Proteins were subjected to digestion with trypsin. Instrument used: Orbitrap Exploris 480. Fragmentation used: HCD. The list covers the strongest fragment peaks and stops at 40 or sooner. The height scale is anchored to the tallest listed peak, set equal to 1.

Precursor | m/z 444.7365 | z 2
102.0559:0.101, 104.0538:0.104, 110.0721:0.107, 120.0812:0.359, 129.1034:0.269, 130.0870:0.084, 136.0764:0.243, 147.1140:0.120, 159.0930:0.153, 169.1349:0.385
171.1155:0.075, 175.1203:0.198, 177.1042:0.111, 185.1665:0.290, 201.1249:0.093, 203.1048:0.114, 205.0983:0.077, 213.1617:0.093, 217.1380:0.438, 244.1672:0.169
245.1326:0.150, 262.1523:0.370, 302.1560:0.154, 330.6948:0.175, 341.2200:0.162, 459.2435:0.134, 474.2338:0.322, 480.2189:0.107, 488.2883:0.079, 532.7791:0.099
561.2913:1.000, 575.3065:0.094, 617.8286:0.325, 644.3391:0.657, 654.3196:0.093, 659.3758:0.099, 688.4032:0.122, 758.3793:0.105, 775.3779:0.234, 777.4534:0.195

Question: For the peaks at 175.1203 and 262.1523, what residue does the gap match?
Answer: The gap amounts to 87.0320; the matching residue is serine (S) at residue mass 87.0320.

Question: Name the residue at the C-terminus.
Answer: R, arginine.

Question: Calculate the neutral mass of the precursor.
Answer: Result 887.458 Da; calc: (m/z − 1.00728) × 2.

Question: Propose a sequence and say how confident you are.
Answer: LMGLPDSR
Est. probability: 0.99

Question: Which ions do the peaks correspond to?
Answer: 644.3391 = y6, 217.1380 = a2, 262.1523 = y2, 474.2338 = y4, 775.3779 = y7, 175.1203 = y1, 302.1560 = b3, 245.1326 = b2, 104.0538 = imm. M

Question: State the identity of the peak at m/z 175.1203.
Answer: m/z 175.1203 represents y1, namely the last residue (R), charge 1+.

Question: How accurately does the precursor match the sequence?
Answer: Calculated m/z 444.7340 implies an error of +5.6 ppm.

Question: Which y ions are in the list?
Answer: y1, y2, y4, y6 and y7.

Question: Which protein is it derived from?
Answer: PD-(D/E)XK nuclease family protein (C3Y92_04905, A0A4P6HJ60, Solidesulfovibrio carbinolicus), residues 601 to 608.